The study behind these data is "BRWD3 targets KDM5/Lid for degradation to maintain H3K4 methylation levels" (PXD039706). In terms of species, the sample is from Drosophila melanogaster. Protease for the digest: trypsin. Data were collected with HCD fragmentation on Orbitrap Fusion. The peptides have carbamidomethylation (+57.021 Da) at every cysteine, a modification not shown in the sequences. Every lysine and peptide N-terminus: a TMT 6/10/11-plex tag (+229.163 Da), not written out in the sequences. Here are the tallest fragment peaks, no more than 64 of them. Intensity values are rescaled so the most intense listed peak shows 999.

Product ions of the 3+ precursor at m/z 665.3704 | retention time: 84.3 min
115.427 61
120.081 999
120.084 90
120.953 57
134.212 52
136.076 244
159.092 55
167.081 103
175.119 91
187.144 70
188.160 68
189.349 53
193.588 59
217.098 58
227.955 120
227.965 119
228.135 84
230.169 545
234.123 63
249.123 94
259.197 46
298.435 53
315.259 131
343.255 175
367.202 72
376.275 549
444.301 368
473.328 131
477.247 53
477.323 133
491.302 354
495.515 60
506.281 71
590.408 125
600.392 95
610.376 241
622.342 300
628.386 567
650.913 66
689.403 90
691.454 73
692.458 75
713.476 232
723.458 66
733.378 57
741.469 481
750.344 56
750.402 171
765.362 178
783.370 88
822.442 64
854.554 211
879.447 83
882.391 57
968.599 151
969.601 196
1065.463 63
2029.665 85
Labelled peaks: imm. F (120.081), int LN (228.135), cleaved tag (230.169), a1 (315.259), b1 (343.255), y1 (376.275), b2 (444.301), y2 (491.302), a4 (600.392), b4-18 (610.376), y3 (622.342), b4 (628.386), a5 (713.476), b5-18 (723.458), y4-17 (733.378), b5 (741.469), y4 (750.402), b6 (854.554), y5 (879.447), b7 (968.599)
Peptide call: ITPSILNFEQMDK
Estimated confidence: confident, 99%
Molecular formula: C84[13C]8H150N18[15N]2O26S | Explained intensity: 64% | Bond coverage: 11 of 12 | Species: Drosophila melanogaster